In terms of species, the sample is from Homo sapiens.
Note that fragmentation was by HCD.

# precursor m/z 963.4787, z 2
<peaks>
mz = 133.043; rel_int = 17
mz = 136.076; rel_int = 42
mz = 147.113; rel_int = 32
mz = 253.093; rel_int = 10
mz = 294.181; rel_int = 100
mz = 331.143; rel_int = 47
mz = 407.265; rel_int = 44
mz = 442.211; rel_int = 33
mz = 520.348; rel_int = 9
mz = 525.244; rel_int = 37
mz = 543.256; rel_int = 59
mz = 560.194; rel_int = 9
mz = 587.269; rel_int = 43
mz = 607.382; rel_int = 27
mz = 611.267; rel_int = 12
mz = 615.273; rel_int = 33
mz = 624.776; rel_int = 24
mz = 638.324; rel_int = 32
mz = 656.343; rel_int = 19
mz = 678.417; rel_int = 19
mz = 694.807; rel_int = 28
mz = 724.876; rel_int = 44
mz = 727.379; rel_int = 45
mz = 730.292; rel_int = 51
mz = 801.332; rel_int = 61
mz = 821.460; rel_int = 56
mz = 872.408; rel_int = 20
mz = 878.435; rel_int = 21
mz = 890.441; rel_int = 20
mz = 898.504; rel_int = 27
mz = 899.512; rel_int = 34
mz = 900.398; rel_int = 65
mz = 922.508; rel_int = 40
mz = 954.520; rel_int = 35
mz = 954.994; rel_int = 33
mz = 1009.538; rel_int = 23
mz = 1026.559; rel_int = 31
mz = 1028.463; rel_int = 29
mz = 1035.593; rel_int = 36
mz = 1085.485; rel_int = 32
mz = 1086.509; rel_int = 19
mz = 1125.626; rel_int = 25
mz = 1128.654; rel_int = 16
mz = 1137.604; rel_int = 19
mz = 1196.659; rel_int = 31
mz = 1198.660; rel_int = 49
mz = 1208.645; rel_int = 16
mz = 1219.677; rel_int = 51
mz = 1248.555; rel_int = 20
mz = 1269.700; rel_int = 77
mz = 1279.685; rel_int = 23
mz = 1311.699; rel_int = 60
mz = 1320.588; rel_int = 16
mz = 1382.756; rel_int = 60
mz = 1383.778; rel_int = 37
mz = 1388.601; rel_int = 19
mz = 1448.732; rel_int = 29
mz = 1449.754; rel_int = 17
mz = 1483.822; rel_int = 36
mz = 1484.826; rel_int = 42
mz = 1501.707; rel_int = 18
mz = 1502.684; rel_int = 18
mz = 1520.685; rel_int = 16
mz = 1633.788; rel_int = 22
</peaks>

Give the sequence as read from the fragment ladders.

The precursor at m/z 963.4787 with charge 2+ has a neutral mass of 1924.943 Da.

Take water plus a proton (19.018) as the start and read the y series from the C-terminus:
y1 147.113: +128.095 = K
y2 294.181: +147.068 = F
y3 407.265: +113.084 = L/I
y4 520.348: +113.083 = L/I
y5 607.382: +87.034 = S
y6 678.417: +71.035 = A
y8 898.504: +220.087 = possibly G + Y
y9 1026.559: +128.055 = Q
y10 1125.626: +99.067 = V
y11 1196.659: +71.033 = A
y12 1311.699: +115.040 = D
From the final y ion to the whole peptide (MH+): 614.25 = a gap, left open

From a start of one proton (1.007), the b ions read from the N-terminal end:
b ion 331.143: +330.136 = a gap, left open
b ion 615.273: +284.130 = possibly F + H
b ion 730.292: +115.019 = D
b ion 801.332: +71.040 = A
b ion 900.398: +99.066 = V
b ion 1028.463: +128.065 = Q
b ion 1085.485: +57.022 = G
b ion 1248.555: +163.070 = Y

From these steps alone: [330.136 Da][284.130 Da]DAVQGYASLLFK. I and L are not distinguished.

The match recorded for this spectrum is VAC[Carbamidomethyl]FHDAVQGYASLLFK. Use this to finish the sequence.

VAC[Carbamidomethyl] accounts for the 330.136 gap (calc. 330.136).
FH accounts for the 284.130 gap (calc. 284.127).
Total: 1924.951 Da calculated, 1924.943 Da from the precursor.

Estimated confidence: confident
Fragment annotation: 133.043 imm. C(cam), 136.076 imm. Y, 147.113 y1, 253.093 int. HD, 294.181 y2, 331.143 b3, 407.265 y3, 520.348 y4, 543.256 b10^2, 560.194 int. C[Carbamidomethyl]FHD, 607.382 y5, 615.273 b5, 624.776 b11^2, 656.343 y12^2, 678.417 y6, 694.807 b13-H2O^2, 724.876 y13^2, 730.292 b6, 801.332 b7, 872.408 a8, 878.435 y15^2, 890.441 b16^2, 898.504 y8, 900.398 b8, 1009.538 y9-NH3, 1026.559 y9, 1028.463 b9, 1085.485 b10, 1125.626 y10, 1196.659 y11, 1248.555 b11, 1311.699 y12, 1388.601 b13-H2O, 1448.732 y13, 1501.707 b14-H2O, 1502.684 b14-NH3